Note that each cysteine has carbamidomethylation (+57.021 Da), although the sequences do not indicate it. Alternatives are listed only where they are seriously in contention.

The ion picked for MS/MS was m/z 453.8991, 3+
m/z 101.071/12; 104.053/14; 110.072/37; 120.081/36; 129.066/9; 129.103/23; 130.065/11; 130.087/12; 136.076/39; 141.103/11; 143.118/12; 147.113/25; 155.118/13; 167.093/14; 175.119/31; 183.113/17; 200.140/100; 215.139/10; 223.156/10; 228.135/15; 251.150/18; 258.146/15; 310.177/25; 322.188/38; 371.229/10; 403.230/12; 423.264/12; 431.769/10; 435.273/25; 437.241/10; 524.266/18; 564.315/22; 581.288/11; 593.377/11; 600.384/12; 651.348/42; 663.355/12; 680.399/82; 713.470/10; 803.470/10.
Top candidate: HLAMAGQSEIFR (99%)
Calculated mass: 1358.6765 Da; Backbone bonds with an ion: 8 of 11; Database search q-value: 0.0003; From protein: Spermatogenesis-defective protein 39 homolog (VIPAS39, A0A8V0XQP5); Order not fixed by the main ion series: H1-L2, M4-A5, I10-F11
Marked peaks: Imm-Q = 101.07, Imm-M = 104.05, Imm-H = 110.07, Imm-F = 120.08, y1 = 175.12, a2 = 223.16, b2 = 251.15, b3 = 322.19, y3 = 435.27, b5 = 524.27, y4 = 564.32, b6 = 581.29, y5 = 651.35

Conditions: Experimental condition: organism: Gallus gallus; fraction: high-pH fraction 7. The proteins had been digested by trypsin. The fragmentation method was HCD, and the measurements were made on Q Exactive.